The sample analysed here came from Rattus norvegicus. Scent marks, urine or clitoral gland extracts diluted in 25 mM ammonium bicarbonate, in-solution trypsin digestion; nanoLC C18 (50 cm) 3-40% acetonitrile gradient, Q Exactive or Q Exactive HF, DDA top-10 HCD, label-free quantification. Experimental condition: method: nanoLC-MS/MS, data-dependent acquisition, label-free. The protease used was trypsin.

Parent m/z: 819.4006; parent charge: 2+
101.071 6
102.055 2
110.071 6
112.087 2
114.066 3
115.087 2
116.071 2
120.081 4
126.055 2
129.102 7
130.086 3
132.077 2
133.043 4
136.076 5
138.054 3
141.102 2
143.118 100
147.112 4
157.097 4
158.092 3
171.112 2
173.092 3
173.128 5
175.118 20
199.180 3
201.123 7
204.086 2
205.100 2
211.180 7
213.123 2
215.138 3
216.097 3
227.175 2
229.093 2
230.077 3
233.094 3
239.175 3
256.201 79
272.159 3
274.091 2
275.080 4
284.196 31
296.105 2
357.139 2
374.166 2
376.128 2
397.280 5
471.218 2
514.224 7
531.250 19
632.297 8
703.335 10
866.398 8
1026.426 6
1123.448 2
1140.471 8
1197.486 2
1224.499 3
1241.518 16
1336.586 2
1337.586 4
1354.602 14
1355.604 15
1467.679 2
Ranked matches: {"[Carbamidomethyl]-LLLTNC[Carbamidomethyl]YATPSGDR": "85%"}
Modifications: carbamidomethylation on the N-terminus and carbamidomethylation on C6
Chemical formula: C69H112N20O24S
Theoretical neutral mass: 1636.7879 Da
Precursor error: -0.8 ppm
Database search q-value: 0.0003
Neutral mass: 1636.787 Da
Order not shown by the fragments: P10-D13
Annotation: y1 = 175.118; y5 = 531.250; y6 = 632.297; y7 = 703.335; y8 = 866.398; y9 = 1026.426; y10 = 1140.471; y11 = 1241.518; y12 = 1354.602; y13 = 1467.679; b1 = 171.112; b2 = 284.196; b3 = 397.280; y1-NH3 = 158.092; y5-NH3 = 514.224; y10-NH3 = 1123.448; y11-NH3 = 1224.499; y12-H2O = 1336.586; y12-NH3 = 1337.586; a1 = 143.118; a2 = 256.201; AT internal = 173.092; LL-CO internal = 199.180; LT internal = 215.138; TN internal = 216.097; LL internal = 227.175; NC[Carbamidomethyl] internal = 275.080; PSGD internal = 357.139; TNC[Carbamidomethyl] internal = 376.128; imm(R-NH3) = 112.087; imm(C(cam)) = 133.043; imm(Y) = 136.076; y12+i = 1355.604